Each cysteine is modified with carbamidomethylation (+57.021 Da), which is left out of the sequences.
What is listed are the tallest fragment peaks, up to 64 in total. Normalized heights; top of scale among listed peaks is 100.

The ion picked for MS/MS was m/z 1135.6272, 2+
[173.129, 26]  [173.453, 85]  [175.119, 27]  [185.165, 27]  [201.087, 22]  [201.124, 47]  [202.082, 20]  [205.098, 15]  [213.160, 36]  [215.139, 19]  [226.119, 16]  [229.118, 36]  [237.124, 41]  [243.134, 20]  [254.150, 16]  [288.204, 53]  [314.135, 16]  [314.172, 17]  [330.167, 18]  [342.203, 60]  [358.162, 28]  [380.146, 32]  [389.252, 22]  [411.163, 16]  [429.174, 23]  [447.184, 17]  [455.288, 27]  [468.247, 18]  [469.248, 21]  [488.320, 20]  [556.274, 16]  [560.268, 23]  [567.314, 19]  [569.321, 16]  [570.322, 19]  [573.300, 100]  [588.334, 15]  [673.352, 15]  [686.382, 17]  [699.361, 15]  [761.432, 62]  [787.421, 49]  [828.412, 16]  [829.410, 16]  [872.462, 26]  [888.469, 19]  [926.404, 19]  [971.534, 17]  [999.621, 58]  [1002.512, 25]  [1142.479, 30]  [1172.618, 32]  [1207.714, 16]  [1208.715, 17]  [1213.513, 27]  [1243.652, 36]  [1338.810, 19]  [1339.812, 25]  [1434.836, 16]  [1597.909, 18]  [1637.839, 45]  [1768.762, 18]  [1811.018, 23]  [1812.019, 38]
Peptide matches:
  NSSSALLYNLAHPITSIVNKK | probable
Elemental formula: C101H168N28O31
Calculated monoisotopic mass: 2269.2430 Da
Taxon: Fusobacterium nucleatum
Measured neutral mass: 2269.240 Da
Order not fixed by the main ion series: N1-S2, S3-A5, N9-L10, A11-H12, P13-I17, N19-K21
Assigned peaks:
999.621 → y9+
429.174 → b5-H2O+
560.268 → b6+
389.252 → y3+
488.320 → y4+
202.082 → b2+
1597.909 → y14+
447.184 → b5+
1208.715 → y11+ iso1
1207.714 → y11+
1434.836 → y13+
673.352 → b7+

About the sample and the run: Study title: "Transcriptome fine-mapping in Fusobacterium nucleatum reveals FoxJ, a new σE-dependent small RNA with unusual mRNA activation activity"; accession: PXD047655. Sample species: Fusobacterium nucleatum subsp. nucleatum ATCC 23726. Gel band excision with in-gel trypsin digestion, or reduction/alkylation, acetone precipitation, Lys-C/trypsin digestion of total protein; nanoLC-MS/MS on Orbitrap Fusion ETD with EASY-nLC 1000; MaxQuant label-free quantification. Experimental condition: strain: ATCC 23726; material: cells; genome: NZ_CP028109.1. enzyme=trypsin. MS2 spectra: HCD, acquired on Orbitrap Fusion.